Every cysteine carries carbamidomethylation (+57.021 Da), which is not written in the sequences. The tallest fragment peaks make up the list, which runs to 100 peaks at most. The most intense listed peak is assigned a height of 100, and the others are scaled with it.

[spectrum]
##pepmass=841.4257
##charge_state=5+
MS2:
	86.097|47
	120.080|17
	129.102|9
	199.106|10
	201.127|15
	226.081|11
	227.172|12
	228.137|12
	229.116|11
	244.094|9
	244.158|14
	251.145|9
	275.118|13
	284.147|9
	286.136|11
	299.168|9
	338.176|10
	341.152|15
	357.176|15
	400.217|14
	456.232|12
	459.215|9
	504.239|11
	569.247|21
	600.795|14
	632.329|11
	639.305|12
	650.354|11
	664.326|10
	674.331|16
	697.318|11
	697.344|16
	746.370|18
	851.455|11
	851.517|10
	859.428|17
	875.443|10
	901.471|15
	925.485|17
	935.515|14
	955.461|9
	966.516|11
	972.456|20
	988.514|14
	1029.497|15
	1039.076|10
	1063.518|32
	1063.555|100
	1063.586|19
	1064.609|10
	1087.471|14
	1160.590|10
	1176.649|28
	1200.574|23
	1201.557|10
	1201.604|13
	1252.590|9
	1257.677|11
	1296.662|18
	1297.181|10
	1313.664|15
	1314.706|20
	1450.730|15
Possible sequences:
  LGDFAKPENIDLAVQCLNELITNALHHIPDVITYLSR [0.90]
Modifications: only the fixed ones; Molecular formula: C188H300N50O57S; Cleavages seen: 13 of 36; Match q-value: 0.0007; Species: Homo sapiens; Neutral mass: 4202.092 Da
Peak annotations:
86.10,imm(L/I)
1176.65,y10
1200.57,b11
569.25,PENID internal
1314.71,b35 3+
972.46,b9
1063.59,y9
1296.66,y22 2+
925.49,y16 2+
120.08,imm(F)
1313.66,b12
600.80,b11 2+
400.22,ITNA internal
504.24,b5
286.14,b3
632.33,b6
1257.68,y33 3+
966.52,y8
299.17,AVQ internal
955.46,b9-NH3

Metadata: Derived from Homo sapiens. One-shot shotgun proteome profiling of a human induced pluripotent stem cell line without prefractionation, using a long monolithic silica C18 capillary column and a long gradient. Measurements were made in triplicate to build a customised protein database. Tryptic digest of 4 µg cell lysate injected directly onto a 2 m, 100 µm i.d. monolithic silica C18 capillary column; 8 h gradient at 500 nL/min; TripleTOF 5600. The sample: strain: 201B7 induced pluripotent stem cell line (passage 32); material: cell lysate tryptic digest. Digestion enzyme: trypsin. The instrument used was TripleTOF 5600.